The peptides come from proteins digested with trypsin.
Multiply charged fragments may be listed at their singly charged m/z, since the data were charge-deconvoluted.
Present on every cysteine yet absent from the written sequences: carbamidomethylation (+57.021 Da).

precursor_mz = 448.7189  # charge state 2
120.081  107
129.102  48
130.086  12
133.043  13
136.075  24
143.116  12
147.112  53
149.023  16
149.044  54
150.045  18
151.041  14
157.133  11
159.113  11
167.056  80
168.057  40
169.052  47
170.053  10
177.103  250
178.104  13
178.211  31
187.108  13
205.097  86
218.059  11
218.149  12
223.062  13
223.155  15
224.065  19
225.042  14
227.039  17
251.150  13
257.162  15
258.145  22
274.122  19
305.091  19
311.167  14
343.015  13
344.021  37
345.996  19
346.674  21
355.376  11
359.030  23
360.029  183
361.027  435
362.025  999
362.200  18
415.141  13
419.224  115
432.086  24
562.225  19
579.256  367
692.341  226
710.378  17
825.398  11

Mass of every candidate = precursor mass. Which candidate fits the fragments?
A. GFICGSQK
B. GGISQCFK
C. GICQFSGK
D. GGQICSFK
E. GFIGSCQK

The answer is A, GFICGSQK. Ion matches (b and y): 7 for A, 1 for B, 1 for C, 1 for D and 5 for E.

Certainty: 0.99
Assignments: 147.112 is y1+, 362.200 is y3+, 419.224 is y4+, 579.256 is y5+, 692.341 is y6+, 346.674 is y6++, 205.097 is b2+, 129.102 is y1-H2O+, 130.086 is y1-NH3+, 257.162 is y2-H2O+, 258.145 is y2-NH3+, 562.225 is y5-NH3+, 177.103 is a2+, 305.091 is int CGS, 120.081 is immonium F, 133.043 is immonium C(cam), 178.104 is a2+ isotope